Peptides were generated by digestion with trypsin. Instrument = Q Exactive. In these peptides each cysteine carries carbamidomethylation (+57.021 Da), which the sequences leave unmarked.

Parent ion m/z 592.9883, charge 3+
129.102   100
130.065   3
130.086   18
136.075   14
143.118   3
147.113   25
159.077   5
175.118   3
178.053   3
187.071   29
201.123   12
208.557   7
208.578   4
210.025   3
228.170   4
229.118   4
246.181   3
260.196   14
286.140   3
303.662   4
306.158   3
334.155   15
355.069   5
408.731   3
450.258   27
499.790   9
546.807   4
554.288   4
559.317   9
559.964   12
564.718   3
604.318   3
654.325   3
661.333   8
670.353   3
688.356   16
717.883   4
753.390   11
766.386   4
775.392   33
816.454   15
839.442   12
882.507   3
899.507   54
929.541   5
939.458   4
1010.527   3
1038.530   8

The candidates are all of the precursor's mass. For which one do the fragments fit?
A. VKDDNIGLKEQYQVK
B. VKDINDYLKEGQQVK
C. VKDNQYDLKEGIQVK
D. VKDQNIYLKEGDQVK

B.

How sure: very high
Marked peaks:
| m/z | ion |
|---|---|
| 147.11 | y1 +K |
| 246.18 | y2 +V |
| 559.32 | y5 +GQQ |
| 688.36 | y6 +E |
| 816.45 | y7 +K |
| 408.73 | y7^2 |
| 929.54 | y8 +L |
| 546.81 | y9^2 +Y |
| 604.32 | y10^2 +D |
| 661.33 | y11^2 +N |
| 717.88 | y12^2 +I |
| 775.39 | y13^2 +D |
| 839.44 | y14^2 +K |
| 559.96 | y14^3 |
| 228.17 | b2 +VK |
| 766.39 | b13^2 |
| 129.10 | y1-H2O |
| 130.09 | y1-NH3 |
| 670.35 | y6-H2O |
| 136.08 | immonium Y |